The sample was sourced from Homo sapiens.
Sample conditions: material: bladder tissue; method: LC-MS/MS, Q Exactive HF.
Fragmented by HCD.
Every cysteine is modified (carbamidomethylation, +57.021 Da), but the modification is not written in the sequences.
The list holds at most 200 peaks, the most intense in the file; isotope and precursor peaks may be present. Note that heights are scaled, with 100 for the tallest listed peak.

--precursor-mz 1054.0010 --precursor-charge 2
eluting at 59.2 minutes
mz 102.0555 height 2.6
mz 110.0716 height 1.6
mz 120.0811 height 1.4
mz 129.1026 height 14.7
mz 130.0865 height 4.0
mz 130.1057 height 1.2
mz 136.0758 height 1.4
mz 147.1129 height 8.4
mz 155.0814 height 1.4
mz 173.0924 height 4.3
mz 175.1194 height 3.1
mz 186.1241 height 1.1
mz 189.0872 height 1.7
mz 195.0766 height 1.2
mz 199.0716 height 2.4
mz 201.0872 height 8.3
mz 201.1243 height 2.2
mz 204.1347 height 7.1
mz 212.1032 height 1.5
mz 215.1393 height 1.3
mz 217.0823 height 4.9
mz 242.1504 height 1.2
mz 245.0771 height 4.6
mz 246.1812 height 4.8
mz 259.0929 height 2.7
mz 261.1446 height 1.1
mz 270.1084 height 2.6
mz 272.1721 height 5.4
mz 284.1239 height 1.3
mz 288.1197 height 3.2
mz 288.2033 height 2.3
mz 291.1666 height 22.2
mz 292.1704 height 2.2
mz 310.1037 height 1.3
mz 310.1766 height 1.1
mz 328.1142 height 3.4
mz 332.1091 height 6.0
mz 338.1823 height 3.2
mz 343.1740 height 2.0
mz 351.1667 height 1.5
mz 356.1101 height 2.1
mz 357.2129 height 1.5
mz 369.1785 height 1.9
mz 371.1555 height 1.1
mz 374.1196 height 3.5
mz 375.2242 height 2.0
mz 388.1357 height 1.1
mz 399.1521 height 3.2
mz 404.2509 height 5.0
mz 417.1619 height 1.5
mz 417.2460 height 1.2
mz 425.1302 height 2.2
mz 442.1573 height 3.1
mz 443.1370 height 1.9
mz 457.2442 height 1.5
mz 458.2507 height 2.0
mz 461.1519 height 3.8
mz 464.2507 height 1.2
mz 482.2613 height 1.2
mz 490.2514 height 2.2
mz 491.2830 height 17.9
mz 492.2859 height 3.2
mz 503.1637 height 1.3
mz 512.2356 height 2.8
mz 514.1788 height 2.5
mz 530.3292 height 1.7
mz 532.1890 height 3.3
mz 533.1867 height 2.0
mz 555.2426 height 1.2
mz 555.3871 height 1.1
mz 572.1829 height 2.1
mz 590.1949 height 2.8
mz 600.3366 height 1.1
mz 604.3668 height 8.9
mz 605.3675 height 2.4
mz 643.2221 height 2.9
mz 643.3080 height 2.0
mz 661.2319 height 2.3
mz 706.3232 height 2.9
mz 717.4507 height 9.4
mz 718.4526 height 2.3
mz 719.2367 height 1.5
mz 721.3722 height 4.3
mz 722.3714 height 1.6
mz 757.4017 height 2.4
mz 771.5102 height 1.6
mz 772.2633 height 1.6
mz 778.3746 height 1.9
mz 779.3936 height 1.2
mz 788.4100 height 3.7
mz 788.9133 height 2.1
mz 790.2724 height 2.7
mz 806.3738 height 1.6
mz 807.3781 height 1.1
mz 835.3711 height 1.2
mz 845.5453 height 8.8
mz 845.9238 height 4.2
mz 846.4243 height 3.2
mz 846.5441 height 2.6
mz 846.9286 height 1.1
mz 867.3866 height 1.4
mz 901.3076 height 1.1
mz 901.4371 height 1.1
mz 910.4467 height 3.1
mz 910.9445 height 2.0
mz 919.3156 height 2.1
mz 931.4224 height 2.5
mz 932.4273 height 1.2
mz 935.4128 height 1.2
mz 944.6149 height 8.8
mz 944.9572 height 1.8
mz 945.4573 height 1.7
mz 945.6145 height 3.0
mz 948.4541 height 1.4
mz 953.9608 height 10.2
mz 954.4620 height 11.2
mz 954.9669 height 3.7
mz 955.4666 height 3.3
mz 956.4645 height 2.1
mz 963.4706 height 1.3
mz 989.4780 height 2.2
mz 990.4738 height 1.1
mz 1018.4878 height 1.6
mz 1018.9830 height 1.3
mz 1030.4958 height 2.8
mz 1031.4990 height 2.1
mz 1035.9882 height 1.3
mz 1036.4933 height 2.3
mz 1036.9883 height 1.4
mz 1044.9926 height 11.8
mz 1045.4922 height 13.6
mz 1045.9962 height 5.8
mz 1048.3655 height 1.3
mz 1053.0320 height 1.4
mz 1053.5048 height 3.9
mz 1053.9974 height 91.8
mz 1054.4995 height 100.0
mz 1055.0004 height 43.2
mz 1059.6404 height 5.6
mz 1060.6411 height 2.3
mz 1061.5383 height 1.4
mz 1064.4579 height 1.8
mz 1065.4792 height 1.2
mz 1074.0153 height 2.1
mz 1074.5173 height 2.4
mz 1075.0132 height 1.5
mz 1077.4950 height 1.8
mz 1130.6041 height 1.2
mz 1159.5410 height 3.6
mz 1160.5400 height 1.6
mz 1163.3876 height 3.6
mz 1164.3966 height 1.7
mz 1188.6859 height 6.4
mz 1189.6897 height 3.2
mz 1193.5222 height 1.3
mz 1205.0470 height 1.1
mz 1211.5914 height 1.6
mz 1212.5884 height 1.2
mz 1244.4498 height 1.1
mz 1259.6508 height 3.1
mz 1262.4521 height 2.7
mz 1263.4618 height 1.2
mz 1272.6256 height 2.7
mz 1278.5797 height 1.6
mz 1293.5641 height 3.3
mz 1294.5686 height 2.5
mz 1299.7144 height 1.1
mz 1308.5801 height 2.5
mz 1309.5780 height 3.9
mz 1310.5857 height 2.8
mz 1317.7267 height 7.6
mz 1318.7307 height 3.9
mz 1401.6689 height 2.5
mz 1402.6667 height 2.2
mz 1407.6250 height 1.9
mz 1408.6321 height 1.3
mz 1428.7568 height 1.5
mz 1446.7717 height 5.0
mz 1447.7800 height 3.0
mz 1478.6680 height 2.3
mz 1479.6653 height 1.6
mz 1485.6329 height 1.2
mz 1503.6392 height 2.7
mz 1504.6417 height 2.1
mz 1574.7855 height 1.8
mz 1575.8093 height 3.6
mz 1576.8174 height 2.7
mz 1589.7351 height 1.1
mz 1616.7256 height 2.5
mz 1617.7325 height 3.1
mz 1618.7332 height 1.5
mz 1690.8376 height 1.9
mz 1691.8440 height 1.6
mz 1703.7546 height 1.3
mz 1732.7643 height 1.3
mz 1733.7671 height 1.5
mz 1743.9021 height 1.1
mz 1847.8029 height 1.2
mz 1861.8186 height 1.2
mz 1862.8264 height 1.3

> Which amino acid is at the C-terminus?
K, that is, lysine.

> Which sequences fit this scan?
AESEDEEEEDVKLLSISGK (99%)

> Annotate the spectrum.
1054.4995 precursor^2 M+1, 1053.9974 precursor^2, 1055.0004 precursor^2 M+2, 291.1666 y3, 491.2830 y5, 129.1026 y1-H2O, 1045.4922 precursor-H2O^2 M+1, 1044.9926 precursor-H2O^2, 954.4620 y17^2 M+1, 953.9608 y17^2, 717.4507 y7, 604.3668 y6, 944.6149 y9, 845.5453 y8, 147.1129 y1, 201.0872 b2, 1317.7267 y12, 204.1347 y2, 1188.6859 y11, 332.1091 int. SED, 1045.9962 precursor-H2O^2 M+2, 1059.6404 y10, 404.2509 y4, 1446.7717 y13, 217.0823 int. ES, 245.0771 int. ED, 173.0924 a2, 845.9238 y15^2, 130.0865 y1-NH3, 1318.7307 y12 M+1, 461.1519 int. ESED, 954.9669 y17^2 M+2, 788.4100 y14^2, 1575.8093 y14, 1163.3876 b10, 374.1196 int. EDE, 532.1890 b5, 955.4666 y17^2 M+3, 288.1197 b3, 399.1521 b4-H2O, 1189.6897 y11 M+1, 846.4243 y15^2 M+1, 492.2859 y5 M+1, 910.4467 y16^2, 1617.7325 b14 M+1, 1447.7800 y13 M+1, 945.6145 y9 M+1, 643.2221 b6-H2O, 790.2724 b7, 1503.6392 b13, 259.0929 int. EE, 1262.4521 b11, 1576.8174 y14 M+1, 846.5441 y8 M+1, 270.1084 b3-H2O, 102.0555 imm E, 1616.7256 b14, 514.1788 b5-H2O, 199.0716 int. ES-H2O, 605.3675 y6 M+1, 661.2319 b6, 1060.6411 y10 M+1, 718.4526 y7 M+1, 292.1704 y3 M+1, 201.1243 int. LS, 788.9133 y14^2 M+1, 919.3156 b8, 1504.6417 b13 M+1, 356.1101 int. EDE-H2O, 910.9445 y16^2 M+1, 1690.8376 y15, 944.9572 y17-H2O^2, 945.4573 y17-H2O^2 M+1, 1164.3966 b10 M+1, 530.3292 y10^2, 189.0872 int. ES-CO, 772.2633 b7-H2O, 1691.8440 y15 M+1, 1018.4878 y18^2, 417.1619 b4, 1618.7332 b14 M+2, 1428.7568 y13-H2O, 1018.9830 y18^2 M+1, 1703.7546 b15, 1048.3655 b9, 503.1637 int. EDEE, 1485.6329 b13-H2O, 1263.4618 b11 M+1, 130.1057 y1-H2O M+1, 1299.7144 y12-H2O, 186.1241 y2-H2O, 388.1357 int. EEE, 901.4371 y16-H2O^2, 901.3076 b8-H2O, 1244.4498 b11-H2O, 846.9286 y15^2 M+2

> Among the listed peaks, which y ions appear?
y1, y2, y3, y4, y5, y6, y7, y8, y9, y10, y11, y12, y13, y14, y15, y16, y17 and y18.

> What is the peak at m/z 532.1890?
m/z 532.1890: b5, the first 5 residues (AESED), charge 1+.